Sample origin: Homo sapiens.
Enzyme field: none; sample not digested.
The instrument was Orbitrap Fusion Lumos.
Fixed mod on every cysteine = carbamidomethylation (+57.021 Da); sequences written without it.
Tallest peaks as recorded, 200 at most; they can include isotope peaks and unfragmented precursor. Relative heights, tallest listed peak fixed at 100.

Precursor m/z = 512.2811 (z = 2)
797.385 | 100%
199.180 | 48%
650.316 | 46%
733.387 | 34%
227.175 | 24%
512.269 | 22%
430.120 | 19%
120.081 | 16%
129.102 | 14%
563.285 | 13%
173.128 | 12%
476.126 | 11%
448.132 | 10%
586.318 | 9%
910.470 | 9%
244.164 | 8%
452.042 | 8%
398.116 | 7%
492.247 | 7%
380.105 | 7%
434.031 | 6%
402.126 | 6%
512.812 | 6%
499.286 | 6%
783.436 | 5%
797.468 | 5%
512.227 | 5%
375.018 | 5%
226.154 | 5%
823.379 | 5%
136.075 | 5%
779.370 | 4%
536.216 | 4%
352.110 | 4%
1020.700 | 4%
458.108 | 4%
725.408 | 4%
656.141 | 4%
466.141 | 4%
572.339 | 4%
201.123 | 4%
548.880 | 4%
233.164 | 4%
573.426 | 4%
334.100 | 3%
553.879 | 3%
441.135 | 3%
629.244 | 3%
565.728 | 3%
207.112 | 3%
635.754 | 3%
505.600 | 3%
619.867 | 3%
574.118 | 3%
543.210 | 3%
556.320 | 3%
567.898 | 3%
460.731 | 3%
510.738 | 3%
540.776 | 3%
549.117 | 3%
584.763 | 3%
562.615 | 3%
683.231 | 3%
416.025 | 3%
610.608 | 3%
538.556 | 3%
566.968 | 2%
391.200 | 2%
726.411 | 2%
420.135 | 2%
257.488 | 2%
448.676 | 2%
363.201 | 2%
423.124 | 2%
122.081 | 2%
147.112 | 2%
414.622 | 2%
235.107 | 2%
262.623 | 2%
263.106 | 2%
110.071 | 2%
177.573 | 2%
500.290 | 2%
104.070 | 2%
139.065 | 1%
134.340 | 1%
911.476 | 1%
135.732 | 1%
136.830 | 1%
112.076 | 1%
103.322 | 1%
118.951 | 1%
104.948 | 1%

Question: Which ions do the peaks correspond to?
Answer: 120.081 imm F | 129.102 y1-H2O | 147.112 y1 | 199.180 a2 | 207.112 internal-FS-CO | 226.154 y2-H2O | 227.175 b2 | 235.107 internal-FS | 244.164 y2 | 391.200 y3 | 492.247 y4 | 499.286 y5-CH4SO | 500.290 y5-CH4SO isotope | 563.285 y5 | 586.318 y6-CH4SO | 650.316 y6 | 733.387 y7-CH4SO | 779.370 y7-H2O | 797.385 y7 | 910.470 y8 | 911.476 y8 isotope

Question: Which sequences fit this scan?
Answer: LLFSATM(+15.99)PK
Confidence in the match: firm
Other candidates: n/a

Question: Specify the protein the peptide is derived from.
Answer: Probable ATP-dependent RNA helicase DDX41 (DDX41, Q9UJV9), residues 372 to 380.

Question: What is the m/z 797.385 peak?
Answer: m/z 797.385 is due to y7, that is, the last 7 residues (FSATMPK), charge 1+.

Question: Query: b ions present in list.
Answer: b2.